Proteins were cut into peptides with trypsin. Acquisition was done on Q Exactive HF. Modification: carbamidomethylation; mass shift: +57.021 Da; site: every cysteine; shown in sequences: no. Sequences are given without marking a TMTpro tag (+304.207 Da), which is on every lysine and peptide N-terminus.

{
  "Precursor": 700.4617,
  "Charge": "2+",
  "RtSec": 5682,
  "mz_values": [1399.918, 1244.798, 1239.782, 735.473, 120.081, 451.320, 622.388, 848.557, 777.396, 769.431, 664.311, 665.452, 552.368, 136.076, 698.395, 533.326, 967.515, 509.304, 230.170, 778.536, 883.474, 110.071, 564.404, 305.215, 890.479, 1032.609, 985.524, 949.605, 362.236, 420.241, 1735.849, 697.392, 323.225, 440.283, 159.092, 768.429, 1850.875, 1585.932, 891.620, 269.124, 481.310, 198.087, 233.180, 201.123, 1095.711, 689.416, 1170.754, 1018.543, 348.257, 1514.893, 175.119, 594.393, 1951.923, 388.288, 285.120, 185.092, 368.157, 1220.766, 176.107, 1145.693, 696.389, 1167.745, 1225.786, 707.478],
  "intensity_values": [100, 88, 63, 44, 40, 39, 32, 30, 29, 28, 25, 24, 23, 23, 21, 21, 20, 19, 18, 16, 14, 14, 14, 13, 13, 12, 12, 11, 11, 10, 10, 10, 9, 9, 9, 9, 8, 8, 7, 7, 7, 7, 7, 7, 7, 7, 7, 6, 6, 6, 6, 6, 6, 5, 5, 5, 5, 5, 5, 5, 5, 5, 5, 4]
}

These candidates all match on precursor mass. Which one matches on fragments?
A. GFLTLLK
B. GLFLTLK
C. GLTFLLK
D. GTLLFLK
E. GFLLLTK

E - GFLLLTK. The b and y ion matches total 8 for A, 8 for B, 4 for C, 4 for D and 11 for E.

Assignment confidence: almost certain, 99%
Fragment ions: imm F (120.081), whole tag (305.215), b1 (362.236), y1 (451.320), a2 (481.310), b2 (509.304), y2 (552.368), a3 (594.393), b3 (622.388), y3 (665.452), a4 (707.478), b4 (735.473), y4 (778.536), b5 (848.557), y5 (891.620), b6 (949.605), precursor (1399.918)